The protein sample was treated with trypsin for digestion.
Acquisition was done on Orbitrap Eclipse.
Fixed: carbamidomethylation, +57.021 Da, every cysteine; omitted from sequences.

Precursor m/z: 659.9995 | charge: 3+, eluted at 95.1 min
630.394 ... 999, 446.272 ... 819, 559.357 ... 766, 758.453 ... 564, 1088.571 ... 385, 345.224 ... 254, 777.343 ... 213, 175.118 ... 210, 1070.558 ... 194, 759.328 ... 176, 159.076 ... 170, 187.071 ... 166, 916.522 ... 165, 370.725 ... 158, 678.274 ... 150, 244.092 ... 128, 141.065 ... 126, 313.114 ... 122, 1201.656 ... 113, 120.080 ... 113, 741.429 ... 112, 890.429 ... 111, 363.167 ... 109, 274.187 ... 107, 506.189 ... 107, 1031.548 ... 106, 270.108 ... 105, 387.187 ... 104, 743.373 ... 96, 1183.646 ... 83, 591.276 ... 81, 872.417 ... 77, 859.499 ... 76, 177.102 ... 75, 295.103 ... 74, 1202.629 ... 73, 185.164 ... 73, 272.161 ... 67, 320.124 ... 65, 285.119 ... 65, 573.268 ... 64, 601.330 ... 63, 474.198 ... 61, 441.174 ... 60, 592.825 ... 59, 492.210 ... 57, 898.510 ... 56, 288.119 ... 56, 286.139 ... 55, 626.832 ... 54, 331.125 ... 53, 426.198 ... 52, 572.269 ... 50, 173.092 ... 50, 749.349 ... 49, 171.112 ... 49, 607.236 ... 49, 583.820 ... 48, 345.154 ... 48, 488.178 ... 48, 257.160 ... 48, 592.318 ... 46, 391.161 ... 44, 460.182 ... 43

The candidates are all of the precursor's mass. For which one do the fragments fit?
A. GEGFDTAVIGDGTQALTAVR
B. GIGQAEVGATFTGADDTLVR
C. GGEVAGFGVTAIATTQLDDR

(A)

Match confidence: near certain, 99%
Identified fragments:
m/z 120.080: immonium F
m/z 159.076: a2
m/z 171.112: internal AV
m/z 173.092: internal TA
m/z 175.118: y1
m/z 187.071: b2
m/z 244.092: b3
m/z 257.160: y2-NH3
m/z 270.108: internal DTA-H2O
m/z 272.161: internal TAV
m/z 274.187: y2
m/z 286.139: internal IGD
m/z 288.119: internal DTA
m/z 320.124: internal GFD
m/z 331.125: internal GDGT
m/z 345.224: y3
m/z 363.167: a4
m/z 370.725: y7-H2O++
m/z 387.187: internal DTAV
m/z 391.161: b4
m/z 446.272: y4
m/z 488.178: b5-H2O
m/z 506.189: b5
m/z 559.357: y5
m/z 601.330: y12++
m/z 607.236: b6
m/z 630.394: y6
m/z 678.274: b7
m/z 741.429: y7-NH3
m/z 749.349: a8
m/z 758.453: y7
m/z 759.328: b8-H2O
m/z 777.343: b8
m/z 859.499: y8
m/z 872.417: b9-H2O
m/z 890.429: b9
m/z 898.510: y9-H2O
m/z 916.522: y9
m/z 1031.548: y10
m/z 1070.558: y11-H2O
m/z 1088.571: y11
m/z 1183.646: y12-H2O
m/z 1201.656: y12